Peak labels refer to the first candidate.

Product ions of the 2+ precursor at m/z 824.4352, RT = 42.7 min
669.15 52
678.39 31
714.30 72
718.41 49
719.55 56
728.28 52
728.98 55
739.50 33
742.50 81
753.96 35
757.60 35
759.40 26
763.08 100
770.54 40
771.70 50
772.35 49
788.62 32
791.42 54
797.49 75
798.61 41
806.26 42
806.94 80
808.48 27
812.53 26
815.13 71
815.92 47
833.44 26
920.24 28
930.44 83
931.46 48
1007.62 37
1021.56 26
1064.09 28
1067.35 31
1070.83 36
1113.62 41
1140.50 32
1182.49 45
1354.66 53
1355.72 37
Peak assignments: 718.41 -> y7, 833.44 -> y8, 930.44 -> b8, 1140.50 -> b10, 1354.66 -> b12, 815.13 -> parent-18^2+, 931.46 -> b8 isotope, 1355.72 -> b12 isotope
Ranked matches:
1. YRIPADVDPLTITSS (99%)
Mods: none; Calculated mass: 1646.8516 Da; Intensity explained: 21%; Backbone bonds with an ion: 4 of 14; Observed mass: 1646.856 Da

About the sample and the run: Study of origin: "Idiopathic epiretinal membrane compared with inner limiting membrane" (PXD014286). The origin of the sample is Homo sapiens. Sample details: material: epiretinal membrane; clinical group: idiopathic epiretinal membrane. Proteins were digested with trypsin. MS/MS on Orbitrap Fusion, fragmentation by CID. Fragments were measured at unit resolution, so match them within 0.5 m/z.